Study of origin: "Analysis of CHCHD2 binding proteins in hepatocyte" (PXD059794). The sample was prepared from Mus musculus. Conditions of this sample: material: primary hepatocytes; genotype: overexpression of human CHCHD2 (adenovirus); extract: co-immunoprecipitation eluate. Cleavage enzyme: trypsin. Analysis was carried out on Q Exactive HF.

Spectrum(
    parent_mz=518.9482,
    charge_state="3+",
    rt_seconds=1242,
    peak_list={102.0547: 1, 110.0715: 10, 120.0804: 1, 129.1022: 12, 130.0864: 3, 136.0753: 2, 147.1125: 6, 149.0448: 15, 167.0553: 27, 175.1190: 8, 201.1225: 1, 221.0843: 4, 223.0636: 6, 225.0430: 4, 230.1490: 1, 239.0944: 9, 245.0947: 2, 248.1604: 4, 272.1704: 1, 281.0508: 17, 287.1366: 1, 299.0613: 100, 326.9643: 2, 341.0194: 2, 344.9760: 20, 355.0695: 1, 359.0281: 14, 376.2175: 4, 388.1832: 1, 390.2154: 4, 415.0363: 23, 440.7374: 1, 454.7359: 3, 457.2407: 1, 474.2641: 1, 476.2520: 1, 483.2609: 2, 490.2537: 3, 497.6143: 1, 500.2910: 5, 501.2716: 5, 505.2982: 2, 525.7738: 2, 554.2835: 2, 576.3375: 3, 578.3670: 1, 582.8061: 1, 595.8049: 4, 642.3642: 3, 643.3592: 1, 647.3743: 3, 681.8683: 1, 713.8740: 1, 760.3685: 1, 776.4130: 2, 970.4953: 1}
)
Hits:
1. KPM(+15.99)VLGHEAAGTVTK: confident, 99%
Calculated mass: 1553.8236 Da; Precursor mass error: -0.5 ppm; Bond coverage: 10 of 14; Protein match: Sorbitol dehydrogenase (Sord, Q64442); Position in protein: 64-78; Taxon: Mus musculus; Neutral mass: 1553.823 Da; Order not fixed by the main ion series: P2-L5, T12-V13
What each peak is: 102.0547 imm. E, 110.0715 imm. H, 129.1022 y1-18, 130.0864 y1-17, 147.1125 y1, 230.1490 y2-18, 248.1604 y2, 390.2154 b7^2+, 454.7359 b8^2+, 457.2407 y9^2+, 476.2520 y14^3+, 490.2537 b9^2+, 497.6143 precursor-64^3+, 505.2982 y5, 525.7738 b10^2+, 554.2835 b11^2+, 576.3375 y6, 578.3670 b6-64, 595.8049 b12-18^2+, 642.3642 b6, 647.3743 y7, 681.8683 y14-64^2+, 713.8740 y14^2+, 776.4130 y8, 970.4953 y10